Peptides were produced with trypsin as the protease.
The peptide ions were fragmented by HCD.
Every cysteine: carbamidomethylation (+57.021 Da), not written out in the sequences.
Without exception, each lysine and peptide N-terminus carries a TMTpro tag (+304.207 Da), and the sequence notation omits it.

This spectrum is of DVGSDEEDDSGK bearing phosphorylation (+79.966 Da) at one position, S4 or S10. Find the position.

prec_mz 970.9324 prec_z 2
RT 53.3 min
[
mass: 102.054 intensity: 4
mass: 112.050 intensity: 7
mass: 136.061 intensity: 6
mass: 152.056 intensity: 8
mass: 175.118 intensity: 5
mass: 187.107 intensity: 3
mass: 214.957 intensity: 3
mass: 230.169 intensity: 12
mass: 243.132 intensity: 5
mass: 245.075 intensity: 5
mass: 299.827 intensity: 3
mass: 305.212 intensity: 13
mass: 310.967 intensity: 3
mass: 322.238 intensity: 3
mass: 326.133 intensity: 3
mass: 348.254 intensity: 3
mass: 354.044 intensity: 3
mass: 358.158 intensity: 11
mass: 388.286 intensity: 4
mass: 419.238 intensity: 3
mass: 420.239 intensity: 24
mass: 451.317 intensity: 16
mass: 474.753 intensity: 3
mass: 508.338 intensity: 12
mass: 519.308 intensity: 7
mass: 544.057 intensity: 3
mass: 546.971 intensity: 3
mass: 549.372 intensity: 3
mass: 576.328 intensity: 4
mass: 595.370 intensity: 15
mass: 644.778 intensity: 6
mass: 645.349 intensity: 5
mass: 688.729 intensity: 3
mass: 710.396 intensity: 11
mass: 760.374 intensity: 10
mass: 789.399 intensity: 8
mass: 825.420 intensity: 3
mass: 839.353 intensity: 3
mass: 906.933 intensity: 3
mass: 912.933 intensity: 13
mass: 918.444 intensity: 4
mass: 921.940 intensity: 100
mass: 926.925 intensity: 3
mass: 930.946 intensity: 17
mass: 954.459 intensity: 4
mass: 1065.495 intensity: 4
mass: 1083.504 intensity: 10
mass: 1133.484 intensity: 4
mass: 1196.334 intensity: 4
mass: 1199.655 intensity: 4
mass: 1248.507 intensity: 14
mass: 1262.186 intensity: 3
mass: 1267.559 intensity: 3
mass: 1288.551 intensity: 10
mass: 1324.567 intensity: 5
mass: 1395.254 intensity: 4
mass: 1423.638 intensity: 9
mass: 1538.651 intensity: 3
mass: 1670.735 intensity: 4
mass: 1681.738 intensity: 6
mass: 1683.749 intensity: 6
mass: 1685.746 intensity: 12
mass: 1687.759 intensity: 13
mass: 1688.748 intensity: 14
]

It is S4, and not S10, that fits y3+ at 595.370, y4+ at 710.396 and y7+ at 1083.504. S4 is the site: DVGS(+79.97)DEEDDSGK.

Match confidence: 99%
Peak labels: 102.054 Imm-E | 245.075 int. DE | 305.212 whole tag | 420.239 b1+ | 451.317 y1+ | 508.338 y2+ | 519.308 b2+ | 576.328 b3+ | 595.370 y3+ | 645.349 b4-H3PO4+ | 710.396 y4+ | 760.374 b5-H3PO4+ | 825.420 y5+ | 921.940 prec-H3PO4++ | 954.459 y6+ | 1065.495 y7-H2O+ | 1083.504 y7+ | 1133.484 b8-H3PO4+ | 1248.507 b9-H3PO4+ | 1267.559 y9-H3PO4+ | 1324.567 y10-H3PO4+ | 1423.638 y11-H3PO4+